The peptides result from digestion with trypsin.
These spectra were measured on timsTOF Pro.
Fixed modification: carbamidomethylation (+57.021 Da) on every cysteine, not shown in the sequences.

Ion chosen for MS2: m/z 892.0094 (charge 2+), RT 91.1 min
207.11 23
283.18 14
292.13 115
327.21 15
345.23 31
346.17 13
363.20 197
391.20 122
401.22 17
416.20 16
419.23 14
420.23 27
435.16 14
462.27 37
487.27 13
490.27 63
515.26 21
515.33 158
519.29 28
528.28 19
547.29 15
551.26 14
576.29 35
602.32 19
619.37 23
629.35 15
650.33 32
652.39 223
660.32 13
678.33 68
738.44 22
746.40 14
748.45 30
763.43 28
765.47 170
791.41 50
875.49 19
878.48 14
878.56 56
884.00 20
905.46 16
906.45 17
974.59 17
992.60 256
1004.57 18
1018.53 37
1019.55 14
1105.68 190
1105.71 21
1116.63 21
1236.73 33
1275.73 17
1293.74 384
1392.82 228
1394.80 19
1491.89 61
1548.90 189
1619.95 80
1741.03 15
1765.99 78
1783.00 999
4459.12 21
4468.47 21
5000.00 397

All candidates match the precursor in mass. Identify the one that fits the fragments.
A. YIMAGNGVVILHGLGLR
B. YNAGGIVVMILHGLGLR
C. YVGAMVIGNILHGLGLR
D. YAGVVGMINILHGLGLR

D.

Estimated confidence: 99%
Assignments: 207.11 -> a2, 292.13 -> b3, 345.23 -> y3, 363.20 -> a4, 391.20 -> b4, 401.22 -> int VGMI, 462.27 -> a5, 490.27 -> b5, 515.33 -> y5, 547.29 -> b6, 650.33 -> a7, 652.39 -> y6, 660.32 -> b7-18, 678.33 -> b7, 748.45 -> y7-17, 765.47 -> y7, 791.41 -> b8, 878.56 -> y8, 905.46 -> b9, 906.45 -> b9 M+1, 992.60 -> y9, 1018.53 -> b10, 1105.68 -> y10, 1236.73 -> y11, 1293.74 -> y12, 1392.82 -> y13, 1491.89 -> y14, 1548.90 -> y15, 1619.95 -> y16, 1783.00 -> p